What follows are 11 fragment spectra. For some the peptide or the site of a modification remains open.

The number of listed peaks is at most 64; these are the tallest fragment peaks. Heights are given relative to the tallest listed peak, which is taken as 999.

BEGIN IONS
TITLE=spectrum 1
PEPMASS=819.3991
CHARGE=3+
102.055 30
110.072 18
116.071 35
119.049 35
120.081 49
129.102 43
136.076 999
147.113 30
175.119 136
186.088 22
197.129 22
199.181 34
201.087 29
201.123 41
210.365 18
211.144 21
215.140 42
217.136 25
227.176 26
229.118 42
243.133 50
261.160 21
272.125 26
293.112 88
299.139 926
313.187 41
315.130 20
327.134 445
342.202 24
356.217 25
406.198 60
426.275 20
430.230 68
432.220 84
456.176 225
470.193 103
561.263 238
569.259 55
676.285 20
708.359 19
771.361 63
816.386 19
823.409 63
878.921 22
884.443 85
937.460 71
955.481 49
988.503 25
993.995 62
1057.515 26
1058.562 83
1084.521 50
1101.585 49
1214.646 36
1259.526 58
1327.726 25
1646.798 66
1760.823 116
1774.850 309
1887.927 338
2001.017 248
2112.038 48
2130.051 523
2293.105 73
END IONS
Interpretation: YYELIESE[Methyl]ELDRILDEGAER (65%); else YYELIE[Methyl]SEELDRILDEGAER (10%); else YYE[Methyl]LIESEELDRILDEGAER (5%)
The fragments leave the site open.
Neutral mass: 2455.175 Da
Matched peaks under the best match:
y1 175.119
y4 432.220
y5 561.263
y6 676.285
y9 1058.562
y12(2+) 708.359
y14(2+) 823.409
y15 1774.850
y16 1887.927
y17 2001.017
y18 2130.051
y19 2293.105
b2 327.134
b3 456.176
b4 569.259
y7-18 771.361
y8-18 884.443
y15-18(2+) 878.921
y18-18 2112.038
a2 299.139
LI-28 internal 199.181
AE internal 201.087
LD-28 internal 201.123
EL-28 internal 215.140
LI internal 227.176
LD internal 229.118
EL internal 243.133
YE internal 293.112
ILD internal 342.202
ELI internal 356.217
YEL internal 406.198
imm(E) 102.055
imm(Y) 136.076

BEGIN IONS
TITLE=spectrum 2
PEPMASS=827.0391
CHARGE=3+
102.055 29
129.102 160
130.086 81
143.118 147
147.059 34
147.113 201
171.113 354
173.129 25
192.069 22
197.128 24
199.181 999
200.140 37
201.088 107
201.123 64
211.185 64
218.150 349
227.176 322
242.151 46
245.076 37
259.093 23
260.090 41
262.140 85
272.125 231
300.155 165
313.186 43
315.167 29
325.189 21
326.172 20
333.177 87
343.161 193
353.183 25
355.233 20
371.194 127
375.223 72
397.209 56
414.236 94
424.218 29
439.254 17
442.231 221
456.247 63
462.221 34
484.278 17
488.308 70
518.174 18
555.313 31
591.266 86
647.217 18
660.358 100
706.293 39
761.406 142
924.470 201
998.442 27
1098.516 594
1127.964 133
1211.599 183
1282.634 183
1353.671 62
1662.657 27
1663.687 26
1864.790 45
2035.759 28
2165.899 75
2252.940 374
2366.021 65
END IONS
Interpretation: ILSGDEE[Methyl]EIEMRDLEDEEDAK (15%); else ILSGDEEEIEMRDLE[Methyl]DEEDAK (15%); else ILSGDEEE[Methyl]IEMRDLEDEEDAK (15%); else ILSGDEEEIE[Methyl]MRDLEDEEDAK (15%)
The fragments leave the site open.
Neutral mass: 2478.095 Da
Matched peaks under the best match:
y1 147.113
y2 218.150
y3 333.177
y4 462.221
y5 591.266
y6 706.293
y18 2165.899
y19 2252.940
y20 2366.021
b2 227.176
y1-18 129.102
y1-17 130.086
y2-18 200.140
y2-17 201.123
y3-18 315.167
a2 199.181
SGD internal 260.090
imm(E) 102.055

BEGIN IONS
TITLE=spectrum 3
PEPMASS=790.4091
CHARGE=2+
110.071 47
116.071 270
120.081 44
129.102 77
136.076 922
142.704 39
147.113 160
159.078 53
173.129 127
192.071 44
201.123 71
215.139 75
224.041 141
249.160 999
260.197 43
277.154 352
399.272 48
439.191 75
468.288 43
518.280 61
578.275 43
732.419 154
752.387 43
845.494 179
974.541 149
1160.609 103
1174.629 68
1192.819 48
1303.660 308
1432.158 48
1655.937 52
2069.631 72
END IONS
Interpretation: unknown
Neutral mass: 1578.804 Da

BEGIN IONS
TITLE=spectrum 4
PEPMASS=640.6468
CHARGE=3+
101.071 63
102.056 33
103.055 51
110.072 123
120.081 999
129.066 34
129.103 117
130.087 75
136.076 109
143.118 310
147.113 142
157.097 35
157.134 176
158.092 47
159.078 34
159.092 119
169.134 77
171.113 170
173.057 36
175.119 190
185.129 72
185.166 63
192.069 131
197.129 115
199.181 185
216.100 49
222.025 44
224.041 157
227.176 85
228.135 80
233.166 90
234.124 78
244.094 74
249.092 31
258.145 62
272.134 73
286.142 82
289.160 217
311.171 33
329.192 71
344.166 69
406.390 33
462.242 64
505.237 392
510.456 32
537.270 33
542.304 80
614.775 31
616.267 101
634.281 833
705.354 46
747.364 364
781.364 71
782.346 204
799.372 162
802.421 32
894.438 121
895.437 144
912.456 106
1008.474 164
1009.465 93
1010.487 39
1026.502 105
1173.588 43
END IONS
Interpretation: QITHGN[Deamidated]FINFLESENR (95%)
Elemental formula: C84H126N24O28
Matched intensity: 60%
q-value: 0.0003
Protein's organism: Bacillus subtilis
Neutral mass: 1918.919 Da
Residues whose order the peaks leave open: Q1-F7, S13-E14
Matched peaks:
y1 175.119
y2 289.160
y4 505.237
y5 634.281
y6 747.364
y7 894.438
y8 1008.474
b7 799.372
b8 912.456
b9 1026.502
y1-17 158.092
y2-17 272.134
y5-18 616.267
b4-18 462.242
b7-18 781.364
b7-17 782.346
b8-17 895.437
b9-17 1009.465
a1 101.071
GN[Deamidated] internal 173.057
IN internal 228.135
EN internal 244.094
imm(E) 102.056
imm(H) 110.072
imm(F) 120.081

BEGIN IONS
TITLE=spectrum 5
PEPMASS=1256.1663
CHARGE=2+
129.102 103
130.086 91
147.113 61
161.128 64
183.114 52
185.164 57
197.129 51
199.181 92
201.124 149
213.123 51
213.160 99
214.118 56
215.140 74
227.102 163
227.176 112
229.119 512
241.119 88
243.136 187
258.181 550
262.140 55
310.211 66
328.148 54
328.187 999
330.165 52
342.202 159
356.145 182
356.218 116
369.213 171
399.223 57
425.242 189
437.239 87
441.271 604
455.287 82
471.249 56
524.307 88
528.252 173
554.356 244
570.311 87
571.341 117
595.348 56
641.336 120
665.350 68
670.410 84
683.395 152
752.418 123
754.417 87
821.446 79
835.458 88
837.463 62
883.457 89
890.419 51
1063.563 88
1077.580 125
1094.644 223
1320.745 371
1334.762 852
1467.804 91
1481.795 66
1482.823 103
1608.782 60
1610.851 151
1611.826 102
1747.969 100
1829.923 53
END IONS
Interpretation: DLVILESME[Methyl]FPEPVIDVAIE[Methyl]PK (70%); else DLVILESME[Methyl]FPEPVIDVAIEPK[Methyl] (15%)
The fragments leave the site open.
Protein's organism: Bacillus subtilis
Neutral mass: 2510.318 Da
Matched peaks under the best match:
y1 147.113
y5 571.341
y6 670.410
y10 1094.644
y12 1320.745
y13 1467.804
y14 1610.851
b2 229.119
b3 328.187
b4 441.271
b5 554.356
b6 683.395
y1-18 129.102
y1-17 130.086
y3-18 369.213
b7-18 752.418
b8-18 883.457
a2 201.124
LV-28 internal 185.164
PV internal 197.129
IL-28 internal 199.181
E[Methyl]P-28 internal 213.123
LV internal 213.160
PE internal 227.102
IL internal 227.176
E[Methyl]P internal 241.119
PVI internal 310.211
LES internal 330.165
ILE internal 356.218
IDVA internal 399.223
PVID internal 425.242
VILE internal 455.287
PVIDV internal 524.307
PVIDVA internal 595.348

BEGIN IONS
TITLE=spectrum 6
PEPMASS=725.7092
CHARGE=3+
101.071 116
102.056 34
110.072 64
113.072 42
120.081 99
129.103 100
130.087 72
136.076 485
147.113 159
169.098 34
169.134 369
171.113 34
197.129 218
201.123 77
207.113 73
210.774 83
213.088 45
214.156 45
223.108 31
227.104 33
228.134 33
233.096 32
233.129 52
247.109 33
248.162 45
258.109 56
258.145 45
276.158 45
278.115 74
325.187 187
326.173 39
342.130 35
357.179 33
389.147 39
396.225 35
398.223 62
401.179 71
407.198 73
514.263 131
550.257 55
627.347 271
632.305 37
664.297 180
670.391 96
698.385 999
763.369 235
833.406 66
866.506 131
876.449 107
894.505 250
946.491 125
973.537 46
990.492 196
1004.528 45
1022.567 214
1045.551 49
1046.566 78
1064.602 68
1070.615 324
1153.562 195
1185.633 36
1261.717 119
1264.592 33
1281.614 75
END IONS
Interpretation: REDLIAPVQYNLVNE[Methyl]MEK (90%)
Elemental formula: C95H155N25O31S
Matched intensity: 76%
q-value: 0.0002
Protein's organism: Bacillus subtilis
Neutral mass: 2174.106 Da
Residues whose order the peaks leave open: R1-D3
Matched peaks:
y1 147.113
y2 276.158
y3 407.198
y4 550.257
y5 664.297
y6 763.369
y7 876.449
y8 990.492
y9 1153.562
y10 1281.614
b3 401.179
b4 514.263
b5 627.347
b6 698.385
b7(2+) 398.223
b8 894.505
b9 1022.567
b10 1185.633
y1-18 129.103
y1-17 130.087
y2-18 258.145
y10-17 1264.592
y10-18(2+) 632.305
a6 670.391
a8 866.506
AP internal 169.098
PV-28 internal 169.134
PV internal 197.129
VQ internal 228.134
NE[Methyl] internal 258.109
YN internal 278.115
PVQ internal 325.187
VNE[Methyl] internal 357.179
NE[Methyl]M internal 389.147
APVQ internal 396.225
imm(Q) 101.071
imm(E) 102.056
imm(Y) 136.076

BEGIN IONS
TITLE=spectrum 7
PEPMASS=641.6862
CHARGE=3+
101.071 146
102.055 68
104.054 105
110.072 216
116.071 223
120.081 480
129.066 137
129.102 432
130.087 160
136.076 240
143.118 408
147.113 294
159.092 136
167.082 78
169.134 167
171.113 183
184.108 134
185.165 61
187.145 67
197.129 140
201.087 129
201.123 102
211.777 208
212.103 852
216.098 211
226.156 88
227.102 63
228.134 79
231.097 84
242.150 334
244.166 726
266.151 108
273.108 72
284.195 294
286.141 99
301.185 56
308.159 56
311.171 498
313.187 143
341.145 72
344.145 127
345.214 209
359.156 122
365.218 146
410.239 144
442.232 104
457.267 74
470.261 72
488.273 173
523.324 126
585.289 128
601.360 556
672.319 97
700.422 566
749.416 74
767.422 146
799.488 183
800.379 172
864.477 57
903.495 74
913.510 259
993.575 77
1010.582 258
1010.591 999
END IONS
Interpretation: AGLAEE[Methyl]SQIPNVVLE[Methyl]TPK (80%); else AGLAE[Methyl]ESQIPNVVLE[Methyl]TPK (10%)
The fragments leave the site open.
Protein's organism: Bacillus subtilis
Neutral mass: 1922.037 Da
Matched peaks under the best match:
y1 147.113
y2 244.166
y3 345.214
y4 488.273
y5 601.360
y5(2+) 301.185
y6 700.422
y7 799.488
y8(2+) 457.267
y9 1010.591
b2 129.066
b3 242.150
b4 313.187
b5 442.232
b6 585.289
b7 672.319
b8 800.379
y1-18 129.102
y1-17 130.087
y2-18 226.156
y4-18 470.261
y9-17 993.575
a2 101.071
GL-28 internal 143.118
GL internal 171.113
PN-28 internal 184.108
AE internal 201.087
PN internal 212.103
SQ internal 216.098
E[Methyl]S internal 231.097
EE[Methyl] internal 273.108
PNV internal 311.171
E[Methyl]SQ-18 internal 341.145
AEE[Methyl] internal 344.145
E[Methyl]SQ internal 359.156
PNVV internal 410.239
PNVVL internal 523.324
imm(E) 102.055

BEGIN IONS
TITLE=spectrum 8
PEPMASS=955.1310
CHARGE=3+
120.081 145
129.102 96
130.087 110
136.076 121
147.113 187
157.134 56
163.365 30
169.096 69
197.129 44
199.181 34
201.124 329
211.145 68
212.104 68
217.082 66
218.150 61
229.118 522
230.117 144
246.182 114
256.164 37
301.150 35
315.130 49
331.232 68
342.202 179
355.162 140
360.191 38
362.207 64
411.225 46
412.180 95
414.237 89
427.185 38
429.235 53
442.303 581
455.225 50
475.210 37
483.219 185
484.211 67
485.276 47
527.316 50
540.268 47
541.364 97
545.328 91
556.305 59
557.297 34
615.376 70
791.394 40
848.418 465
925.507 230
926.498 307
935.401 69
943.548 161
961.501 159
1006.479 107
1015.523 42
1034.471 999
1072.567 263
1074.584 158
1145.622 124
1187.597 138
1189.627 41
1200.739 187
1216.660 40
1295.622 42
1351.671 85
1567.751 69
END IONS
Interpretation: RGEFMNEAVPAGEGAMAAILGMDAE[Methyl]ALK (40%)
Neutral mass: 2862.371 Da
Matched peaks:
y1 147.113
y3 331.232
y5 545.328
y7 791.394
y8 848.418
y9 961.501
y10 1074.584
y11 1145.622
y12 1216.660
b8 935.401
b9 1034.471
y1-18 129.102
y1-17 130.087
y5-18 527.316
a9 1006.479
AAI internal 256.164
NEA internal 315.130
PAGE internal 355.162
PAGEG internal 412.180
PAGEGA internal 483.219
imm(F) 120.081

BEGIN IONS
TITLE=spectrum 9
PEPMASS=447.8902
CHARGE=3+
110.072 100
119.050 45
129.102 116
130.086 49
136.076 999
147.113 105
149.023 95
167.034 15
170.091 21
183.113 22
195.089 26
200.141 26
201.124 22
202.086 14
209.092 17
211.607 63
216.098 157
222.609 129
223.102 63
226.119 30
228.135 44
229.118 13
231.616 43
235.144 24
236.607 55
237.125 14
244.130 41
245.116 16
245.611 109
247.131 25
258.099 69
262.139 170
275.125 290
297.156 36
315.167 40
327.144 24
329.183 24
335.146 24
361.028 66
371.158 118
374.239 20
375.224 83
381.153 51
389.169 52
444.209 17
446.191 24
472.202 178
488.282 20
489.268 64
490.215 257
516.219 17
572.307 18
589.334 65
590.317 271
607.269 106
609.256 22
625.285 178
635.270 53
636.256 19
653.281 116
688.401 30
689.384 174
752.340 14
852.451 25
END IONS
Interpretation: HHNTYVTNLN[Deamidated]K (95%)
Elemental formula: C58H88N18O19
Matched intensity: 80%
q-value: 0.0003
Protein's organism: Bacillus subtilis
Neutral mass: 1340.649 Da
Residues whose order the peaks leave open: none
Matched peaks:
y1 147.113
y2 262.139
y3 375.224
y4 489.268
y5 590.317
y6 689.384
y7 852.451
b2 275.125
b3 389.169
b3(2+) 195.089
b4 490.215
b4(2+) 245.611
b5 653.281
b5(2+) 327.144
b6 752.340
y1-18 129.102
y1-17 130.086
y2-18 244.130
y2-17 245.116
y5-18 572.307
b3-18 371.158
b4-18 472.202
b4-18(2+) 236.607
b5-18 635.270
b5-17 636.256
a2 247.131
a5 625.285
VT-18 internal 183.113
NL-28 internal 200.141
VT internal 201.124
NT internal 216.098
NL internal 228.135
LN[Deamidated] internal 229.118
VTN-18 internal 297.156
VTN internal 315.167
TNL internal 329.183
TNLN[Deamidated] internal 444.209
HNTY internal 516.219
imm(H) 110.072
imm(Y) 136.076

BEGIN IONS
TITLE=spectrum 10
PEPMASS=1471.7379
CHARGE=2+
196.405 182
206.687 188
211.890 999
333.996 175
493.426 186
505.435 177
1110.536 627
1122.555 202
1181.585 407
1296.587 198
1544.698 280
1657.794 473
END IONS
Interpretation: VEEGTVATVGQTIITFDAPGYE[Methyl]DLQFK (25%); else VEEGTVATVGQTIITFDAPGYED[Methyl]LQFK (10%)
The fragments leave the site open.
Neutral mass: 2941.461 Da
Matched peaks under the best match:
y9 1110.536
y10 1181.585
y11 1296.587
y13 1544.698
y14 1657.794

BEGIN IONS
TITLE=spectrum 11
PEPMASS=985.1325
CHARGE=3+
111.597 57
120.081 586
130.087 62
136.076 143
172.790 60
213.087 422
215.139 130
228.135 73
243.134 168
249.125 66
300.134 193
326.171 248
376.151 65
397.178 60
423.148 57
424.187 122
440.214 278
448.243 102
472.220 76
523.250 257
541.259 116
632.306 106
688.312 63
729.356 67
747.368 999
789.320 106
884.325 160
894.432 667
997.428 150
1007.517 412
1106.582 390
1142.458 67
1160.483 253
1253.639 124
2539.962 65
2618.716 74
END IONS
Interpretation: IEESDM[Oxidation]YLYPDLNTFVIFPW[Oxidation]TAEK (35%)
Neutral mass: 2952.376 Da
Matched peaks:
y4 448.243
y6 747.368
y7 894.432
y8 1007.517
y9 1106.582
y10 1253.639
b2 243.134
b7 884.325
b8 997.428
b9 1160.483
y1-17 130.087
y5-18 632.306
y6-18 729.356
b9-18 1142.458
a2 215.139
PD internal 213.087
LN internal 228.135
TF internal 249.125
PW[Oxidation] internal 300.134
PDL internal 326.171
YPD internal 376.151
M[Oxidation]YL internal 424.187
YLY internal 440.214
PW[Oxidation]TA internal 472.220
PDLNT internal 541.259
imm(F) 120.081
imm(Y) 136.076

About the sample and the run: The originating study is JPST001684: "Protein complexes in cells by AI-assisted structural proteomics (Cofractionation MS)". Sample from Bacillus subtilis subsp. subtilis str. 168. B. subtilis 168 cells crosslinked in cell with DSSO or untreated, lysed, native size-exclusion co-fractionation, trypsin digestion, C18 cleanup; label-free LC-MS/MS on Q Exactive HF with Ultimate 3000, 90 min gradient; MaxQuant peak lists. Enzyme: trypsin.